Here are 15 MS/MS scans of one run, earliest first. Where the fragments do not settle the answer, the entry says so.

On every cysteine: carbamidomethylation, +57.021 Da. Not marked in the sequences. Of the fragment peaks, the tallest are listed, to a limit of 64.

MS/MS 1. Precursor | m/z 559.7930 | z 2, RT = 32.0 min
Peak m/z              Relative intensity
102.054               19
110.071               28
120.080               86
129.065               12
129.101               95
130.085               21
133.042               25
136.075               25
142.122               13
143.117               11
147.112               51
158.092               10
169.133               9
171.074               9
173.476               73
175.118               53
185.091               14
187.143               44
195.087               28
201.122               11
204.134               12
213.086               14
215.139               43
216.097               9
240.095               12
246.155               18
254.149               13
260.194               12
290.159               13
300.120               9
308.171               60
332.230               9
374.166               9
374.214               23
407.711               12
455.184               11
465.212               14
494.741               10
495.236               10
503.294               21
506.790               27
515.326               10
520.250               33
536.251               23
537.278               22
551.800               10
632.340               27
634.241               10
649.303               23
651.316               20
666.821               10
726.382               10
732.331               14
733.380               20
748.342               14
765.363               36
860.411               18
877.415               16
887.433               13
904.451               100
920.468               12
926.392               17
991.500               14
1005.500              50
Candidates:
1. ITGNTEALSGR | 99%
Neutral mass: 1117.571 Da
Annotated peaks:
y1	175.118
y5	503.294
y6	632.340
y7	733.380
y9	904.451
y10	1005.500
b2	215.139
b9	887.433
y1-17	158.092
y10-17(2+)	494.741
b3-18	254.149
a2	187.143
TGNT internal	374.166
imm E	102.054
Apparently also in the isolation window: HGIPDETCNNYQAR, 3+, precursor 558.91. Ions: b2 195.087, y2 246.155, b3 308.171, y3 374.214, b5 520.250, y4 537.278, y6 765.363

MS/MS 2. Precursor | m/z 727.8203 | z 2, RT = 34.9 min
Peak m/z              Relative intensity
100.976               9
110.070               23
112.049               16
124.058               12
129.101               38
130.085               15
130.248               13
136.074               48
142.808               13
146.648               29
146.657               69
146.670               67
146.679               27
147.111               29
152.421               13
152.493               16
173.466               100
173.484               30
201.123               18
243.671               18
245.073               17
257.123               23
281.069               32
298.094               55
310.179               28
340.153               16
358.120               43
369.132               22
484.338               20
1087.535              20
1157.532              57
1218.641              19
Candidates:
1. CHATVNPDSYYK | 90%
Neutral mass: 1453.626 Da
Annotated peaks:
y1	147.111
y2	310.179
y10	1157.532
b2	298.094
b3	369.132
y1-18	129.101
y1-17	130.085
imm H	110.070
imm Y	136.074

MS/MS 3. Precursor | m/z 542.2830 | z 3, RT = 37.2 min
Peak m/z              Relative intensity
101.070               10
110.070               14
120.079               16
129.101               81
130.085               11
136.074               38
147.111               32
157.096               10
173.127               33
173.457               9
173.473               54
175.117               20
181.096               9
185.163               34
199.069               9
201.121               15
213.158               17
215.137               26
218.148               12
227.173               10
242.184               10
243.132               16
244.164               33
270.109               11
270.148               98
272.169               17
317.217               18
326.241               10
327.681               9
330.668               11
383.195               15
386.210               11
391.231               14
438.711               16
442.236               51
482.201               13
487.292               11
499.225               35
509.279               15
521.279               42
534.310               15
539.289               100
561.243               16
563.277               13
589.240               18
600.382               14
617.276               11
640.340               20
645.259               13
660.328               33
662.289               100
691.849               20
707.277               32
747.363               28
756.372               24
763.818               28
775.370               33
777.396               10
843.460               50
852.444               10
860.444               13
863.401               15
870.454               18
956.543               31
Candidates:
1. IEKEHQISPGDFPK | 99%
Neutral mass: 1623.827 Da
Annotated peaks:
y1	147.111
y2	244.164
y3	391.231
y5	563.277
y6	660.328
y6(2+)	330.668
y7	747.363
y8	860.444
y12(2+)	691.849
y13(2+)	756.372
b2	243.132
b6(2+)	383.195
y1-18	129.101
y1-17	130.085
a2	215.137
imm Q	101.070
imm H	110.070
imm F	120.079

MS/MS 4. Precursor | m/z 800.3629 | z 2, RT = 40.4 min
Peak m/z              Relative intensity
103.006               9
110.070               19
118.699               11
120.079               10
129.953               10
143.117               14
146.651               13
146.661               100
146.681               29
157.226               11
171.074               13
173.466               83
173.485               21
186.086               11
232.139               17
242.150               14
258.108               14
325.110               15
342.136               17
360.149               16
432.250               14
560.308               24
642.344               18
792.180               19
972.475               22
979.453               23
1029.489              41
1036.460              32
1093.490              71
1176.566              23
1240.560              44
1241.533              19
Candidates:
1. SSGGAFGGGSM(ox)QGASLGR | 90%
Neutral mass: 1598.711 Da
Annotated peaks:
y2	232.139
y4	432.250
y6	560.308
y10	979.453
y11	1036.460
y12	1093.490
y13	1240.560
b5	360.149
y11-64	972.475
y12-64	1029.489
y13-64	1176.566
b5-18	342.136
GGA internal	186.086
imm F	120.079

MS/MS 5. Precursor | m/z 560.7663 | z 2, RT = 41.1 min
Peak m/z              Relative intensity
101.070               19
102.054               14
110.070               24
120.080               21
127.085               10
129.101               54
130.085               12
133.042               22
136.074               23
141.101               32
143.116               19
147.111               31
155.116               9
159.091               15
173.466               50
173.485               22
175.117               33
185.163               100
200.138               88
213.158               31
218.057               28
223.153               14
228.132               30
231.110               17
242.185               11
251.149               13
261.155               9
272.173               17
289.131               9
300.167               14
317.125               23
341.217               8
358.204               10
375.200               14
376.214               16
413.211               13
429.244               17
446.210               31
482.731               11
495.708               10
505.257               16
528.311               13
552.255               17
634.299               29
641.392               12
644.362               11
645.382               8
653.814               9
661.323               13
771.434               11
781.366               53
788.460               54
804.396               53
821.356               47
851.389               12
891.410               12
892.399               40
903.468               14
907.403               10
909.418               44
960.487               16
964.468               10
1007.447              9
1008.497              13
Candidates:
1. CGVCEQVLR | 90%
Neutral mass: 1119.518 Da
Annotated peaks:
y1	175.117
y5	644.362
y6	804.396
y7	903.468
y8	960.487
b2	218.057
b3	317.125
a1	133.042
a3	289.131
imm Q	101.070
imm E	102.054
Apparently also in the isolation window: LVQFEEQTK, 2+, precursor 561.30. Ions: y1 147.111, b2 213.158, b3 341.217, y3 376.214, y4 505.257, y5 634.299, y6 781.366, y7 909.418

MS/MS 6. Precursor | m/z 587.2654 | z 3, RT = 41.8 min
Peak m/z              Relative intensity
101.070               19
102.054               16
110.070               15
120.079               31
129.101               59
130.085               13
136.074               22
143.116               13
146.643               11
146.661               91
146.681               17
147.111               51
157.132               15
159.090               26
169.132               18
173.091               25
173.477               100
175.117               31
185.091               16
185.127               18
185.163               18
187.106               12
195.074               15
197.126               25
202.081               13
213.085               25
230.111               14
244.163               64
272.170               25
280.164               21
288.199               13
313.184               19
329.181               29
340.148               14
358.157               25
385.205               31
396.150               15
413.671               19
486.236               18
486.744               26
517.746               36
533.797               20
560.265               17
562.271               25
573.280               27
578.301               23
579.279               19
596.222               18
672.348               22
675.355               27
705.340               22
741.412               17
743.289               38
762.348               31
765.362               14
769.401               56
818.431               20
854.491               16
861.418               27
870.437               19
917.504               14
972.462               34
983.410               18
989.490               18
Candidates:
1. AEEHEFM(ox)TPVEEAPK | 99%
Neutral mass: 1758.774 Da
Annotated peaks:
y1	147.111
y2	244.163
y5	573.280
y6	672.348
y7	769.401
y7(2+)	385.205
y8	870.437
b5	596.222
b6	743.289
y1-18	129.101
y1-17	130.085
a2	173.091
VEE-18 internal	340.148
VEE internal	358.157
EEH internal	396.150
imm E	102.054
imm H	110.070
imm F	120.079

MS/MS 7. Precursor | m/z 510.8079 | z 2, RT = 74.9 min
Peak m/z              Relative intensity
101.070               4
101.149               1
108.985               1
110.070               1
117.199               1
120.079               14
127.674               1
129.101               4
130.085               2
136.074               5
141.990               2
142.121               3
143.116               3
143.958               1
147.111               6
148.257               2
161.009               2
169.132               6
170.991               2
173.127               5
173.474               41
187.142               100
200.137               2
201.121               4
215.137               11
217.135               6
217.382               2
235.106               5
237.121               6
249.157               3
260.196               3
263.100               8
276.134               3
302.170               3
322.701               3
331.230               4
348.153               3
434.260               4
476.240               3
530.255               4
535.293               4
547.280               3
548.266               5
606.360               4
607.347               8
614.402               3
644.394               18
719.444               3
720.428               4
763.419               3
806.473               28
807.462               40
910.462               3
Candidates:
1. TISLFQALK | 99%
Neutral mass: 1019.601 Da
Annotated peaks:
y1	147.111
y2	260.196
y3	331.230
y5	606.360
y6	719.444
y7	806.473
b2	215.137
b3	302.170
y1-18	129.101
y1-17	130.085
a2	187.142
IS-28 internal	173.127
IS internal	201.121
FQ internal	276.134
imm Q	101.070
imm F	120.079

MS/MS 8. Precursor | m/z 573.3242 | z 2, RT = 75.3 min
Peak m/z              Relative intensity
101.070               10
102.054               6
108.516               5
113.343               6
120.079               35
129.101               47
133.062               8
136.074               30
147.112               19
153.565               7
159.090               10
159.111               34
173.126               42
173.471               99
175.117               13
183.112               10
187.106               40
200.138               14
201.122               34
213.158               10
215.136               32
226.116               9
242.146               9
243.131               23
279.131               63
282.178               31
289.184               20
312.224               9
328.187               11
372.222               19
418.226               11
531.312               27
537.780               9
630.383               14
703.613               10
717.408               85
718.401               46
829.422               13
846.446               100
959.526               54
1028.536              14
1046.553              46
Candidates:
1. VSIESVLEAAK | 99%
Neutral mass: 1144.634 Da
Annotated peaks:
y1	147.112
y3	289.184
y4	418.226
y5	531.312
y6	630.383
y7	717.408
y8	846.446
y9	959.526
y10	1046.553
b2	187.106
y1-18	129.101
y2-18	200.138
y2-17	201.122
y8-17	829.422
b3-18	282.178
a2	159.111
VL internal	213.158
IE-28 internal	215.136
IE internal	243.131
imm E	102.054

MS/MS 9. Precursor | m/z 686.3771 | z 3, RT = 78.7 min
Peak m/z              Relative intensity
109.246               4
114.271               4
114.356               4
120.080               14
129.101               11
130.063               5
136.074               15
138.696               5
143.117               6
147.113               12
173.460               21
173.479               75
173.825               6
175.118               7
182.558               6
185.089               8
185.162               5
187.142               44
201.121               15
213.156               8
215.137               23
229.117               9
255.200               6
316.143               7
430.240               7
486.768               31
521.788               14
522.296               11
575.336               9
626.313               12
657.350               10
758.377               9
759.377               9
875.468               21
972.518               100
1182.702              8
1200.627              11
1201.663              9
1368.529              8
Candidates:
1. TILSNQTVDIPSNVEVSLK | 90%
Neutral mass: 2056.109 Da
Annotated peaks:
y1	147.113
y5	575.336
y8	875.468
y9	972.518
y9(2+)	486.768
y11	1200.627
b2	215.137
b6	657.350
y1-18	129.101
a2	187.142
PS internal	185.089
LS internal	201.121
DI internal	229.117
PSNVEV internal	626.313

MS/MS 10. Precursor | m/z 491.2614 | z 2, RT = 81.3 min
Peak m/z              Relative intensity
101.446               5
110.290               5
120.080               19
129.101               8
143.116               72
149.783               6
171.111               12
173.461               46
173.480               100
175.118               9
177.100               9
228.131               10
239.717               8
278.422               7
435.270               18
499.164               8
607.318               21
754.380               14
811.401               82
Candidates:
1. GIGFGDIFR | 99%
Neutral mass: 980.508 Da
Annotated peaks:
y1	175.118
y3	435.270
y5	607.318
y6	754.380
y7	811.401
b2	171.111
b3	228.131
a2	143.116
imm F	120.080

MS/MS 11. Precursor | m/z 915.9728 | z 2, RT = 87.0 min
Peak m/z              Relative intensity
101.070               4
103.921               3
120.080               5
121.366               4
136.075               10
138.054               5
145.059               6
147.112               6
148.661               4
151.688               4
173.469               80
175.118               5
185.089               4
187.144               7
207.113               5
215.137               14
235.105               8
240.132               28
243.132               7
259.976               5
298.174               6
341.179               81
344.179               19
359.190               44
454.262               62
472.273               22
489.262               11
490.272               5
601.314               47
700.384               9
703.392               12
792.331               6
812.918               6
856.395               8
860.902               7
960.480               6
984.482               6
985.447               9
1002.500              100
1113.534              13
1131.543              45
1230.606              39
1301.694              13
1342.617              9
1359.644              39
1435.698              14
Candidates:
1. KTEIERHYEQLEQK | 70%
2. KTEIEHRYEQLEQK | 5%
3. another sequence or form | 25%
The peaks leave doubt about the order of one residue pair.
Neutral mass: 1829.931 Da
Annotated peaks for the first candidate:
y1	147.112
y9	1230.606
y10	1359.644
b3	359.190
b4	472.273
b5	601.314
y10-17	1342.617
b3-18	341.179
b4-18	454.262
EI-28 internal	215.137
EI internal	243.132
TEI internal	344.179
imm Q	101.070
imm Y	136.075

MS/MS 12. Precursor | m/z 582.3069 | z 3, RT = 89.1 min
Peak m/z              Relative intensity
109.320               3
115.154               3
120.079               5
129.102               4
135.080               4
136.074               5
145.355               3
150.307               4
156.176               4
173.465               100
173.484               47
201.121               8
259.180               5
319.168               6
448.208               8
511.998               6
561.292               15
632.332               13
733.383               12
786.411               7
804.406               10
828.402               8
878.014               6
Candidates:
1. VQGEAITELATALESGR | 90%
Neutral mass: 1743.899 Da
Annotated peaks:
y3	319.168
y4	448.208
y5	561.292
y6	632.332
y7	733.383
y8	804.406
b8	828.402
y8-18	786.411

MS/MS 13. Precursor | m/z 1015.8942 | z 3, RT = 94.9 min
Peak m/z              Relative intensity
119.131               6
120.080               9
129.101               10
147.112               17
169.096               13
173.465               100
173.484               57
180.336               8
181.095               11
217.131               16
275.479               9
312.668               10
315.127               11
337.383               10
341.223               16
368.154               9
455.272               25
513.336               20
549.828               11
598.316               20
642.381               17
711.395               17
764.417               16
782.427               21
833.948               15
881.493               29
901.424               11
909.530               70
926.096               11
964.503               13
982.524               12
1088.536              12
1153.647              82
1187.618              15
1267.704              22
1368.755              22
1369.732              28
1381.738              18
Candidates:
1. ALGEQVLAVTVGNQPTVTNPFPAVEPAVVK | 90%
Neutral mass: 3044.661 Da
Annotated peaks:
y1	147.112
y5	513.336
y6	642.381
y9	909.530
y9(2+)	455.272
y11	1153.647
y12	1267.704
y13	1368.755
b6	598.316
b7	711.395
b8	782.427
b9	881.493
y1-18	129.101
b8-18	764.417
PA internal	169.096
GEQ internal	315.127
imm F	120.080

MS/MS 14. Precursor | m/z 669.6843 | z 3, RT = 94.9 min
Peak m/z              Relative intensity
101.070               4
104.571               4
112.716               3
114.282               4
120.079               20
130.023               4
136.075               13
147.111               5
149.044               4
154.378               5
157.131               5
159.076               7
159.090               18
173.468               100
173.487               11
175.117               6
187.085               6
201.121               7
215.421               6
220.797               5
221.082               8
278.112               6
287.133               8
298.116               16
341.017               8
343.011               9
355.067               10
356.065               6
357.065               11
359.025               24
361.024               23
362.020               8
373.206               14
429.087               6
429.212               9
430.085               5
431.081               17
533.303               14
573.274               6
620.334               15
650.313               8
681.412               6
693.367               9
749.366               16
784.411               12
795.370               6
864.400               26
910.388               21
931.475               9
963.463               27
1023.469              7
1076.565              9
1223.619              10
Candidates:
1. SAQVADIVFIVDESGSITR | 99%
Neutral mass: 2006.031 Da
Annotated peaks:
y1	175.117
y5	533.303
y6	620.334
y7	749.366
y8	864.400
y9	963.463
y10	1076.565
y11	1223.619
b2	159.076
b3	287.133
b8	784.411
b9	931.475
imm Q	101.070
imm F	120.079

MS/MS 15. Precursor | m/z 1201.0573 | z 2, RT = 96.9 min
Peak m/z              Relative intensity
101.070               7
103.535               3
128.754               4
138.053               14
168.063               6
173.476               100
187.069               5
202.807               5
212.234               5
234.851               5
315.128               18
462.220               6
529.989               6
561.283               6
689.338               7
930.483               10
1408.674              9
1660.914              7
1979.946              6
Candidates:
1. DAQVDSTEFSDYILQQVEEGK | 90%
Neutral mass: 2400.100 Da
Annotated peaks:
y4	462.220
y5	561.283
y6	689.338
y8	930.483
y12	1408.674
b2	187.069
b3	315.128
imm Q	101.070

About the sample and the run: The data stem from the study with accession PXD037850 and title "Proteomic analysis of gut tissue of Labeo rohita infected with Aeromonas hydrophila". The sample is from Labeo rohita. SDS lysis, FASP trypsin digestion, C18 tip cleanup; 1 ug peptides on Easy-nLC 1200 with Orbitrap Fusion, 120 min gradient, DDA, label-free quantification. The sample: material: intestine tissue; treatment: vehicle (PBS injection); time: 48 hours post infection. Proteolysis was carried out with trypsin. Fragment spectra were generated by HCD and measured on Orbitrap Fusion.